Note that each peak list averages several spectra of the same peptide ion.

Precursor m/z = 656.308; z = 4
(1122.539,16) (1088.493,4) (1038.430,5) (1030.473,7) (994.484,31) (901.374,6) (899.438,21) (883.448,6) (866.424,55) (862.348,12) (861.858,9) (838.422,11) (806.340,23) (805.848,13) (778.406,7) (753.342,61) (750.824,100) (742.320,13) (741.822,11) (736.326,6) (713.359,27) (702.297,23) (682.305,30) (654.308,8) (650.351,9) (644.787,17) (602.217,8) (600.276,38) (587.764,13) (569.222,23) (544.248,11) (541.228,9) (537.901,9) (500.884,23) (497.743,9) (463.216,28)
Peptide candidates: {"DTSQHIALQQPDNSGMWLHGSGSR": "high"}
Cleavages seen: 15 of 23
Stretches of unproven order: D1-H5, G20-R24
Interpreted peaks: 463.216 = y5 | 497.743 = b9²⁺ | 500.884 = y14³⁺ | 541.228 = a5 | 544.248 = y10²⁺ | 569.222 = b5 | 587.764 = y11²⁺ | 600.276 = y6 | 602.217 = PDNSGM internal | 644.787 = y12²⁺ | 654.308 = a6 | 682.305 = b6 | 702.297 = y13²⁺ | 713.359 = y7 | 741.822 = y14-H2O²⁺ | 742.320 = y14-NH3²⁺ | 750.824 = y14²⁺ | 753.342 = b7 | 805.848 = y15-H2O²⁺ | 806.340 = y15-NH3²⁺ | 838.422 = a8 | 866.424 = b8 | 899.438 = y8 | 994.484 = b9 | 1030.473 = y9 | 1122.539 = b10

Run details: Organism of origin: Zea mays. The fragments were produced by CID.